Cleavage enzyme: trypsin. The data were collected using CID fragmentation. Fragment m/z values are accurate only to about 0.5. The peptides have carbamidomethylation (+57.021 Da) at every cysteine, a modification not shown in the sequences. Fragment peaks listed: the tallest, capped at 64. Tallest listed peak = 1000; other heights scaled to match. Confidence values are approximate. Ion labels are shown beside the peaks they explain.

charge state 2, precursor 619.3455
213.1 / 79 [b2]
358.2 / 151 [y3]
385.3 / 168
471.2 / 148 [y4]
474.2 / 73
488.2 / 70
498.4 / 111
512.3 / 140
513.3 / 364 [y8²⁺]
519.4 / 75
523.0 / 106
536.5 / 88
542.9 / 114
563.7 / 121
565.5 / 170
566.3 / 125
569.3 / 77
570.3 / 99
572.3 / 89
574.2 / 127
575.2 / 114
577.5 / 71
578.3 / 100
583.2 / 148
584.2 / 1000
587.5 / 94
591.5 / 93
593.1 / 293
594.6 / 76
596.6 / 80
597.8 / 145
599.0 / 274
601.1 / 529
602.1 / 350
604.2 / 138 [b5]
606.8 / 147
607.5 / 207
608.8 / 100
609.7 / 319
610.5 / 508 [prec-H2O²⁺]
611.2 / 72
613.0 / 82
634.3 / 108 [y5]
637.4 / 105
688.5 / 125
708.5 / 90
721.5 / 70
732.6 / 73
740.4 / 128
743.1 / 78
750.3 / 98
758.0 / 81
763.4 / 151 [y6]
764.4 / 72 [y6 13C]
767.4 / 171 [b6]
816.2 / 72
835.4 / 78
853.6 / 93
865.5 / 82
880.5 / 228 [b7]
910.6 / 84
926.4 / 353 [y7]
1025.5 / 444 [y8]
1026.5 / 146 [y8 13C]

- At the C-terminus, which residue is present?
  The residue is lysine (K).

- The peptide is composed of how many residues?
  10 residues long.

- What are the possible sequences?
  * VLVYEYLPNK: 99%

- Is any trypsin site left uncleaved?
  No, none.

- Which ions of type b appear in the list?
  b2, b5, b6 and b7.

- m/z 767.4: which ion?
  The signal at m/z 767.4 corresponds to b6, namely the first 6 residues (VLVYEY), charge 1+.